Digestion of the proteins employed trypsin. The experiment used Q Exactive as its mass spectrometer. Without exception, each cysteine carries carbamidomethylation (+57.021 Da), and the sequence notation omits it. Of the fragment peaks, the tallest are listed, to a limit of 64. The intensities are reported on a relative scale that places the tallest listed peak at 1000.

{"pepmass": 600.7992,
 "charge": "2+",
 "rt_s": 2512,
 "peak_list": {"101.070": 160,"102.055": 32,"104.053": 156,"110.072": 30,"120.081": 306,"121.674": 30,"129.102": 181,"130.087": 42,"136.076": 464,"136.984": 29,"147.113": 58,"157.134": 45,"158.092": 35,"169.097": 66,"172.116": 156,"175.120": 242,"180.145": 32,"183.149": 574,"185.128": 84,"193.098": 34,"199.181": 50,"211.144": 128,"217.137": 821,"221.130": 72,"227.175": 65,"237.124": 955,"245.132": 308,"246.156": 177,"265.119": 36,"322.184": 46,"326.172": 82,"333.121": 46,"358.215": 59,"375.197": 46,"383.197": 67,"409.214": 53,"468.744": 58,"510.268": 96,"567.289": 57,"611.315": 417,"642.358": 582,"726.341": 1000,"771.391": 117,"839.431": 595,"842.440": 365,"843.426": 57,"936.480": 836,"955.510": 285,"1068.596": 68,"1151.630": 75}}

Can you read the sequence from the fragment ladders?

Neutral precursor mass: 1199.584 Da, from m/z 600.7992 at charge 2+.

y series read C-terminus first; origin at water plus a proton (19.018):
y1 175.120: +156.102 = R
y2 322.184: +147.064 = F
y4 510.268: +188.084 = perhaps S + T (order unknown)
y5 611.315: +101.047 = T
y6 726.341: +115.026 = D
y7 839.431: +113.090 = L/I
y8 936.480: +97.049 = P
Between the last y ion and the whole peptide (MH+): 264.11 = perhaps T + Y (order unknown)

These singly charged ions give only part of the sequence: <gap 264.11>PLDT<gap 188.084>FR. L is written for L/I.

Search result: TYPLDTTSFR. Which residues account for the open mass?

TY weighs 264.111, for the gap of 264.11.
TS weighs 188.080, for the gap of 188.084.
Its calculated mass is 1199.582 Da, and the precursor gives 1199.584.

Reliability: confident, 99%
Matched peaks: 120.08 = imm(F) | 136.08 = imm(Y) | 158.09 = y_1-17 | 175.12 = y_1 | 183.15 = PL-28 internal | 211.14 = PL internal | 237.12 = a_2 | 265.12 = b_2 | 322.18 = y_2 | 326.17 = PLD internal | 468.74 = y_8(2+) | 510.27 = y_4 | 611.32 = y_5 | 726.34 = y_6 | 839.43 = y_7 | 936.48 = y_8
Probable second peptide in the scan: MLLAEPAVEAR, 2+, precursor 600.33. Ions: 245.13 = b_2 | 246.16 = y_2 | 358.22 = b_3 | 375.20 = y_3 | 642.36 = y_6 | 842.44 = y_8